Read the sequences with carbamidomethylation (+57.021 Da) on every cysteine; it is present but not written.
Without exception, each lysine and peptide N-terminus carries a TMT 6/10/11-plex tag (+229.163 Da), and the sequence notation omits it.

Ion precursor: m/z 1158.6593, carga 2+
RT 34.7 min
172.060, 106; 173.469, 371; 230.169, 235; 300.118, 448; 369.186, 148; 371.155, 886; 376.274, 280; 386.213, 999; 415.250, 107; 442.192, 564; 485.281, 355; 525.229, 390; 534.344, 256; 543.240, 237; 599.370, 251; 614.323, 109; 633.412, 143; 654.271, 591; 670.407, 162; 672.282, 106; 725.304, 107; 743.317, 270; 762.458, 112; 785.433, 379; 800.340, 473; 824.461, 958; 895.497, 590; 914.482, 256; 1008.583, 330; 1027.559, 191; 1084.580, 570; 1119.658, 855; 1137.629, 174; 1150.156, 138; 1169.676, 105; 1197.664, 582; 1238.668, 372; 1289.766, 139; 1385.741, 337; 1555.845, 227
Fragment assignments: y8+ 1119.658; b10+ 1197.664; b9+ 1084.580; b6+ 785.433; y1+ 376.274; y3+ 534.344; b7+ 914.482; b4+ 599.370; tag ion 230.169; b8+ 1027.559; b5+ 670.407; y4+ 633.412; y10+ 1289.766; parent-NH3++ 1150.156; y5+ 762.458; b2+ 415.250; a10+ 1169.676
Shortlist:
#1 GQALADELGIPFLEVSAK (confident)
Formula: C100[13C]8H176N22[15N]2O31; Share of listed intensity explained: 34%; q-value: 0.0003; Protein match: GTP-binding protein (CTHT_0032610, G0S584); Location: 106-123; Taxon: Chaetomium thermophilum; Order taken from the database: G1-Q2, A3-L4, P11-L13, S16-A17

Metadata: The sample originates from Thermochaetoides thermophila. Sample conditions: strain: CGMCC 3.17990; material: mycelium; medium: CCM medium; time: 3 days growth; temperature: 30, 50 and 55 °C mixed in one TMT set; fraction: 6. Enzymatic digestion was performed using trypsin. The peptide ions were fragmented by HCD; the mass spectrometer was Q Exactive Plus.